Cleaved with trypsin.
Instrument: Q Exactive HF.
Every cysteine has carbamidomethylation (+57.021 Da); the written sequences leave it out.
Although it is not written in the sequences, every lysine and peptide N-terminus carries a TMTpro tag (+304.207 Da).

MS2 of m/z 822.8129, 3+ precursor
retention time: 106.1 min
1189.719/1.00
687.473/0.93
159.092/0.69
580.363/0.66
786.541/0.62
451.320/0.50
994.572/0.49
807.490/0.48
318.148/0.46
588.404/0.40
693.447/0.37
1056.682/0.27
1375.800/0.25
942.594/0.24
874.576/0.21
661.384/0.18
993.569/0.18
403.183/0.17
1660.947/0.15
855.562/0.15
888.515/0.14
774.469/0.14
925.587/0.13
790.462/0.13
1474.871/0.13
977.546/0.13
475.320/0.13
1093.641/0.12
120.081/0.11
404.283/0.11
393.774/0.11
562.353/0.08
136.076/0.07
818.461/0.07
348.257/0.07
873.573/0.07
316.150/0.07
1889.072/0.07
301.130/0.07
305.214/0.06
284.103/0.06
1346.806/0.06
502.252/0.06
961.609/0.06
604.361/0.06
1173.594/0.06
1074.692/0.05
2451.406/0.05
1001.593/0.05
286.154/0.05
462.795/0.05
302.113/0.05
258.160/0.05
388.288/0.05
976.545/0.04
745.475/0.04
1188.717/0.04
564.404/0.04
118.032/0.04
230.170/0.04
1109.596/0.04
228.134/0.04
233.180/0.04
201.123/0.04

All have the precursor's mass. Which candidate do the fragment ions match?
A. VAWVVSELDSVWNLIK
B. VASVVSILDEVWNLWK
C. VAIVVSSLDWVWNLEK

Answer: C (VAIVVSSLDWVWNLEK).

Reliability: 0.99
Labelled peaks: 159.092 immonium W; 201.123 int(SL); 228.134 int(NL); 258.160 int(WV-CO); 286.154 int(WV); 301.130 int(WN); 302.113 int(DW); 305.214 tag ion; 316.150 int(SLD); 403.183 int(SSLD); 404.283 b(1); 451.320 y(1); 475.320 b(2); 562.353 y(2)-H2O; 580.363 y(2); 588.404 b(3); 687.473 b(4); 693.447 y(3); 786.541 b(5); 790.462 y(4)-NH3; 807.490 y(4); 855.562 b(6)-H2O; 873.573 b(6); 942.594 b(7)-H2O; 976.545 y(5)-NH3; 993.569 y(5); 1188.717 b(9)